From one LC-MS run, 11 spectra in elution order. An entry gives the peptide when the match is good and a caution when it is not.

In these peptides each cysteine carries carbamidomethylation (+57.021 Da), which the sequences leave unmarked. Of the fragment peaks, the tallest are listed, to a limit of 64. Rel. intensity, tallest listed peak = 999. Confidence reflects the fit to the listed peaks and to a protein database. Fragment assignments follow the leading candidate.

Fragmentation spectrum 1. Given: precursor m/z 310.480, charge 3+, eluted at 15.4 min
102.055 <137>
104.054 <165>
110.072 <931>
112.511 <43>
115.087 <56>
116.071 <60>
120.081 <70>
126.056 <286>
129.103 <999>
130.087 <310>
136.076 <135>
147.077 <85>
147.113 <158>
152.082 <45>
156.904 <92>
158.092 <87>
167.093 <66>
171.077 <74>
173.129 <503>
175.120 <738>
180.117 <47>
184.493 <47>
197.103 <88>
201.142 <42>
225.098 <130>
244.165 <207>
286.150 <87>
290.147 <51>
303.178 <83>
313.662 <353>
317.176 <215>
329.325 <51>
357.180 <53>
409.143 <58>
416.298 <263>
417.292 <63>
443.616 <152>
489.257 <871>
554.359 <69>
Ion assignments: 175.120 y1 +R | 303.178 y2 +Q | 489.257 y3 +W | 313.662 y4 2+ +H | 357.180 y5 2+ +S | 158.092 y1-NH3 | 286.150 y2-NH3 | 102.055 a1 | 197.103 internal-SH-CO | 225.098 internal-SH | 110.072 immonium H
Ranked matches: {"ESSHWQR": "high"}

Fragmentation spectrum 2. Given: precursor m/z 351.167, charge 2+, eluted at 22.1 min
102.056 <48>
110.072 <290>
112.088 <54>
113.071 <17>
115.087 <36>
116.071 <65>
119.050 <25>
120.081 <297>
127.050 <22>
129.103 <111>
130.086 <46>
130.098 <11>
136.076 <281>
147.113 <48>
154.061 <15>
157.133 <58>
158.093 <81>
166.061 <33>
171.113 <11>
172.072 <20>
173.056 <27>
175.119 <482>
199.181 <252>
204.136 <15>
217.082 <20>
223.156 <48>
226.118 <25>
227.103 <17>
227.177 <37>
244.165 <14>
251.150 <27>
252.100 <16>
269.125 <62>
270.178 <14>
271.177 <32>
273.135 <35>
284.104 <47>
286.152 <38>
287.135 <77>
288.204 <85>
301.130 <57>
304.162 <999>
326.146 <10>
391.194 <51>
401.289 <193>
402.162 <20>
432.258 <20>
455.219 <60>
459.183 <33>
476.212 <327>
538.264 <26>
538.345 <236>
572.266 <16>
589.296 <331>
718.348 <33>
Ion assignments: none made
Ranked matches: not identified

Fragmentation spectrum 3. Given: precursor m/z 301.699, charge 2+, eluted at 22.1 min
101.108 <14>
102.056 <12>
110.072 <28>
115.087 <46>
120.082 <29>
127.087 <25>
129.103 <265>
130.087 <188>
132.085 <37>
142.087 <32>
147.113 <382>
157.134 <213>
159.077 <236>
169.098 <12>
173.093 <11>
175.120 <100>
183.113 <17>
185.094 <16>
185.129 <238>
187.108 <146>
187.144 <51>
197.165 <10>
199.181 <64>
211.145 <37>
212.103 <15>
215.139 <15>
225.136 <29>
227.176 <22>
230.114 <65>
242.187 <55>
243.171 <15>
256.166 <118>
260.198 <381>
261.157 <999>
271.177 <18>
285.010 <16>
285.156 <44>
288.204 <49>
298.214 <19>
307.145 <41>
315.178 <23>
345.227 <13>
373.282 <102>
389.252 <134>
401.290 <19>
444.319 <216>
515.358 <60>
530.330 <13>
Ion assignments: none made
Ranked matches: no reliable match

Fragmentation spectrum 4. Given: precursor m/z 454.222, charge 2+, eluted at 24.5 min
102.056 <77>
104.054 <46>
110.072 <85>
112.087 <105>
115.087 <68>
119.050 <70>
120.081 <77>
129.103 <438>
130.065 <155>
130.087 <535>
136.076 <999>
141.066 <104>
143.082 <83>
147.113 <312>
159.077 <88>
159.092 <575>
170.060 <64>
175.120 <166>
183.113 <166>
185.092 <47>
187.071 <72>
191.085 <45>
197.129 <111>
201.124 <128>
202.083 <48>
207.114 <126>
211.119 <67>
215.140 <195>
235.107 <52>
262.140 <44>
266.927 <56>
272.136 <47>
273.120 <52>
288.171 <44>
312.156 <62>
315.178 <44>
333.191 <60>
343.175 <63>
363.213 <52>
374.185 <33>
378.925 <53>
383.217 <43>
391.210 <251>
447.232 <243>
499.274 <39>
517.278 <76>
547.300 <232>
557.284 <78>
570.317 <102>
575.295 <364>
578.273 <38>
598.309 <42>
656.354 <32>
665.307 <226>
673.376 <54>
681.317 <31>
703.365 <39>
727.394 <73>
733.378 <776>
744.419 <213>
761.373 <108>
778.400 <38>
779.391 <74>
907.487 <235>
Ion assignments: 175.120 y1 +R | 447.232 y4 +SAN | 578.273 y5 +M | 665.307 y6 +S | 778.400 y7 +L | 272.136 y2-NH3 | 343.175 y3-NH3 | 761.373 y7-NH3 | 312.156 b3-H2O | 102.056 a1 | 215.140 a2 | 104.054 immonium M | 112.087 immonium R-NH3
Ranked matches: {"ELSMSANR": "high"}
Looks chimeric with: YARPSWK, 2+, precursor 454.24. Ions: 147.113 y1 | 235.107 b2 | 333.191 y2 | 391.210 b3 | 517.278 y4 | 575.295 b5 | 744.419 y6

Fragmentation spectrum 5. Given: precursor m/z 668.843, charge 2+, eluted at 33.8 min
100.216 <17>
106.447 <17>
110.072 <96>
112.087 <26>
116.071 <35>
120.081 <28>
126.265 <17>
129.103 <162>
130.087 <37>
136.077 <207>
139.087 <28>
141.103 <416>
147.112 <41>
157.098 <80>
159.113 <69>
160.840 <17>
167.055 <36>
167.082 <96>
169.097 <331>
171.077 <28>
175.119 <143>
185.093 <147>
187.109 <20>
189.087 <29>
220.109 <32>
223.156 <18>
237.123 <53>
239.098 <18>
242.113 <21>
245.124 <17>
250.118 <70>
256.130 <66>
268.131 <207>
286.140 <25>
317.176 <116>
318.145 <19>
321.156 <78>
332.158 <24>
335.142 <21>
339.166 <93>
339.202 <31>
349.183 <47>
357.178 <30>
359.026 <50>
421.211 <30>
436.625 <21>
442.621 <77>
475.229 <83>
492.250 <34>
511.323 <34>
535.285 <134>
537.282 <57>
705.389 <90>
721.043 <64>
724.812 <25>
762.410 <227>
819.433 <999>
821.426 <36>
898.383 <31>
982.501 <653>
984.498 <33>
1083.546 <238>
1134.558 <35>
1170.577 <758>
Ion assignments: none made
Ranked matches: none found
A peptide near this m/z would explain some peaks: APSTYGGGLSVSSR, 2+, precursor 669.84. Ions: 169.097 b2 | 175.119 y1 | 256.130 b3 | 349.183 y3 | 357.178 b4 | 535.285 y5 | 705.389 y7 | 762.410 y8 | 819.433 y9 | 982.501 y10 | 1083.546 y11 | 1170.577 y12

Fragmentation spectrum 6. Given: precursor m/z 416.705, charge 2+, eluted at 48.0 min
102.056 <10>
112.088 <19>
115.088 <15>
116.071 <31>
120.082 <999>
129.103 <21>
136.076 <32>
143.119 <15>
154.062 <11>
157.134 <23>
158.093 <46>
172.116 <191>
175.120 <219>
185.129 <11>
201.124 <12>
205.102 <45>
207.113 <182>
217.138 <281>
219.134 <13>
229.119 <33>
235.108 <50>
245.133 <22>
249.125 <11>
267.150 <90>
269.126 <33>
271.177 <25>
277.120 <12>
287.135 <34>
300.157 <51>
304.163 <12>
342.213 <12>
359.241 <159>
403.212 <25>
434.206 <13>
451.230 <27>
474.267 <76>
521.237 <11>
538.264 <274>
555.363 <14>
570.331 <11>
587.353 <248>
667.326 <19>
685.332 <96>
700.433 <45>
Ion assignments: none made
Ranked matches: no peptide assigned

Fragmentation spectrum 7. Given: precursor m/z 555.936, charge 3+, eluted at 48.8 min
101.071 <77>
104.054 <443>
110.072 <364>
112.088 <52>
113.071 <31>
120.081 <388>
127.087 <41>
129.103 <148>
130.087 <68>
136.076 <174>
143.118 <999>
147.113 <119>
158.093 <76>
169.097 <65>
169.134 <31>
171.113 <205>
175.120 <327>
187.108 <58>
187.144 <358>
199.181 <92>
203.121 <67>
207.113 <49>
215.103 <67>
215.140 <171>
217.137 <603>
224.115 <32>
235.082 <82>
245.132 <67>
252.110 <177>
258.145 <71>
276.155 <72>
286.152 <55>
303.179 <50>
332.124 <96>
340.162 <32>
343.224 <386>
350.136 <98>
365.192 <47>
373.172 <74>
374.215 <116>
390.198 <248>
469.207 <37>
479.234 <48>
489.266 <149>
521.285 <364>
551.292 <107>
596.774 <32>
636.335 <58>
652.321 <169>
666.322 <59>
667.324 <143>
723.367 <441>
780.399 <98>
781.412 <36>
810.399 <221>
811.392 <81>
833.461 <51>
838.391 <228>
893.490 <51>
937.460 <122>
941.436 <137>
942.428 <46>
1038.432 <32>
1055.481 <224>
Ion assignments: 175.120 y1 +R | 636.335 y5 | 723.367 y6 +S | 810.399 y7 +S | 941.436 y8 +M | 1055.481 y9 +N | 596.774 y10 2+ +H | 158.093 y1-NH3 | 104.054 immonium M | 110.072 immonium H | 136.076 immonium Y
Ranked matches: {"M[Oxidation]VINHNMSSLYANR": "moderate"}

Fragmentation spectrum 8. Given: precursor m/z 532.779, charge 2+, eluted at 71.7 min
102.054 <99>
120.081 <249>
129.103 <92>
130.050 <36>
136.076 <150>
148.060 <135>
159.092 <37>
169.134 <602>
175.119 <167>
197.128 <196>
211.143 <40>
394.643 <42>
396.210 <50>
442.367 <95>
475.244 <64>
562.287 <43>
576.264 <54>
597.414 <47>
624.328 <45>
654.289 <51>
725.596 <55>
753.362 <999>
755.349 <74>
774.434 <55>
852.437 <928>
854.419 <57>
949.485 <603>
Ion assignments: none made
Ranked matches: unassigned

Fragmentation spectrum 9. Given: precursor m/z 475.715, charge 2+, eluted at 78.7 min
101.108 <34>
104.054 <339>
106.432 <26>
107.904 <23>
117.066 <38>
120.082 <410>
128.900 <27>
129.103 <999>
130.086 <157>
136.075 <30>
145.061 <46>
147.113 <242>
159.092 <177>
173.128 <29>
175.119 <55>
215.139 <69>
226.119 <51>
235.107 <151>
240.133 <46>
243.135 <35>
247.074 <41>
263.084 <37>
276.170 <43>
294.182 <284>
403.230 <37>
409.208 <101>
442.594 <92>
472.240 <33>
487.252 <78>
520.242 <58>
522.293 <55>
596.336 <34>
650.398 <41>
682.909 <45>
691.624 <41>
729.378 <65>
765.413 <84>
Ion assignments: none made
Ranked matches: no confident match

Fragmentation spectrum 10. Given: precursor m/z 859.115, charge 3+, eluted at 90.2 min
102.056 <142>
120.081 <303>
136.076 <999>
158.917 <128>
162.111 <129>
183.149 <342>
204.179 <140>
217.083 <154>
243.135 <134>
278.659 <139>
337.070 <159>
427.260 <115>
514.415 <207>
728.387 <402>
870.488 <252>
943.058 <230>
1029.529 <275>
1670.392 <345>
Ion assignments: none made
Ranked matches: no peptide assigned

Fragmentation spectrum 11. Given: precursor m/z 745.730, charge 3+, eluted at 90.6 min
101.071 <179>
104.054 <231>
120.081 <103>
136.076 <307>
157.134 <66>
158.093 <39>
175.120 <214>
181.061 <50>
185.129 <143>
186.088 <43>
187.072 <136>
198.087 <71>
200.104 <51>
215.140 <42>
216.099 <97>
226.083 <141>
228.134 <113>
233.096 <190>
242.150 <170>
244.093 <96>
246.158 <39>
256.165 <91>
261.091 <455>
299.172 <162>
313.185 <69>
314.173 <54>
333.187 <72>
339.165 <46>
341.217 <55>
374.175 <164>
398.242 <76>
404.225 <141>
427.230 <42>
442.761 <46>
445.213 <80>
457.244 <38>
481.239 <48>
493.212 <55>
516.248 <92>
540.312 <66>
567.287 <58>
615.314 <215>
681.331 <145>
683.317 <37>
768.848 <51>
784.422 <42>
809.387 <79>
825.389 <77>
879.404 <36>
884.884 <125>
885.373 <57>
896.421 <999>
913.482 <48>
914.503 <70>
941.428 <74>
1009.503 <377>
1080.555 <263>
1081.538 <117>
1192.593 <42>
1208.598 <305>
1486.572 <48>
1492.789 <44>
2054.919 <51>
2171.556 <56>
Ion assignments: none made
Ranked matches: no reliable match
A peptide near this m/z would explain some peaks: MELAAVINALQAISQNYASAR, 3+, precursor 745.39. Ions: 175.120 y1 | 246.158 y2 | 261.091 b2 | 333.187 y3 | 374.175 b3 | 404.225 y4 | 445.213 b4 | 516.248 b5 | 567.287 y5 | 615.314 b6 | 681.331 y6 | 809.387 y7 | 896.421 y8 | 913.482 b9 | 1009.503 y9 | 1208.598 y11

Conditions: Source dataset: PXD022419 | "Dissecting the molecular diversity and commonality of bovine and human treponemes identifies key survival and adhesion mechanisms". Recorded for this sample: material: cell pellet. Proteolytic enzyme: trypsin. Instrument: Q Exactive.